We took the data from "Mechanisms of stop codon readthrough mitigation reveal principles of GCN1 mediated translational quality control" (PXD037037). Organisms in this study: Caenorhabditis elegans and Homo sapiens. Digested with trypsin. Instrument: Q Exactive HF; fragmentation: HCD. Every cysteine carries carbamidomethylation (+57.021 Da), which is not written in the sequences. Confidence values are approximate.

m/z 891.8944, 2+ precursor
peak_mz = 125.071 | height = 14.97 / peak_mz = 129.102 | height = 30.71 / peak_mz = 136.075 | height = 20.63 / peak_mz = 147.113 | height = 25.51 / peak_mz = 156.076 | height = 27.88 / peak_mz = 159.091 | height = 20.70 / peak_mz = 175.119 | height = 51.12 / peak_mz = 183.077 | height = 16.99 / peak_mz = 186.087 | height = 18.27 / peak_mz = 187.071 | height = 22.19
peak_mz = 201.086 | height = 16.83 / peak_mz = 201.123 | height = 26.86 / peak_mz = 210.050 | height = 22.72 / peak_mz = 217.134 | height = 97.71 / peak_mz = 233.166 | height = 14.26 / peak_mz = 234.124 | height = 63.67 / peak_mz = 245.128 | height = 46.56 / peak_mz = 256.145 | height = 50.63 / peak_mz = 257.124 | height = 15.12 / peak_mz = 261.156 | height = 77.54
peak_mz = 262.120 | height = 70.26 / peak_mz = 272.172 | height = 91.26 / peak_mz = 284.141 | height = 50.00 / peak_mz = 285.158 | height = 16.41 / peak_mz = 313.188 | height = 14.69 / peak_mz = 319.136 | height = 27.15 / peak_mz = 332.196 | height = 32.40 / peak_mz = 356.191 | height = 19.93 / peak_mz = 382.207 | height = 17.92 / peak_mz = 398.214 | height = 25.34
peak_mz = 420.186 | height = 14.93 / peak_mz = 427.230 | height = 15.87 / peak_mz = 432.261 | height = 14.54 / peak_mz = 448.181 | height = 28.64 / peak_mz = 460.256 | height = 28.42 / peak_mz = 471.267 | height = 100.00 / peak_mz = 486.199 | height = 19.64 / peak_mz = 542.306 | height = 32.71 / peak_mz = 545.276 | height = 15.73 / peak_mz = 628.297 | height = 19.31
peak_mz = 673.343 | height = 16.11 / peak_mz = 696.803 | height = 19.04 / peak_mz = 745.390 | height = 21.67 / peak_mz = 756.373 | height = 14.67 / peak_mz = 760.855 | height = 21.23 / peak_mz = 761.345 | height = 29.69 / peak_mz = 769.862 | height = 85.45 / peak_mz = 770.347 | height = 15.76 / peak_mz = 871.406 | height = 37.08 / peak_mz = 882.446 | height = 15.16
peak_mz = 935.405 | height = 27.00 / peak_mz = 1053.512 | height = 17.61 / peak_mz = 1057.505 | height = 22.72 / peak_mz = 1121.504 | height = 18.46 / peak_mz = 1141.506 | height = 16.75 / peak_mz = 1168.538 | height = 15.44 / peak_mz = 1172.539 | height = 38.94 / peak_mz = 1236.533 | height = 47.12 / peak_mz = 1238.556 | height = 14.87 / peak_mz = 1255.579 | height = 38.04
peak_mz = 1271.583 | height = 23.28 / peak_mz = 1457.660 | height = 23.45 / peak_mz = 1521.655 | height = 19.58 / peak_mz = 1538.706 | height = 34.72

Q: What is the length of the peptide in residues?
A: Residue count: 17.

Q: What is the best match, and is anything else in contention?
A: NFGEVDSVDM(+15.99)MAPGAAR - high, 95%

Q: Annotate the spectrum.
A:
175.119: y1+
234.124: a2+
262.120: b2+
319.136: b3+
420.186: a4+
448.181: b4+
471.267: y5+
542.306: y6+
673.343: y7+
761.345: y15++
871.406: y9-CH4SO+
935.405: y9+
1057.505: y11-CH4SO+
1121.504: y11+
1172.539: y12-CH4SO+
1236.533: y12+
1457.660: y15-CH4SO+
1521.655: y15+

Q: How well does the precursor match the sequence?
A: Calculated m/z 891.8929 implies an error of +1.7 ppm.

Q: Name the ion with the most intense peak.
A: The identity of the m/z 471.267 peak is y5+: the last 5 residues (PGAAR), charge 1+.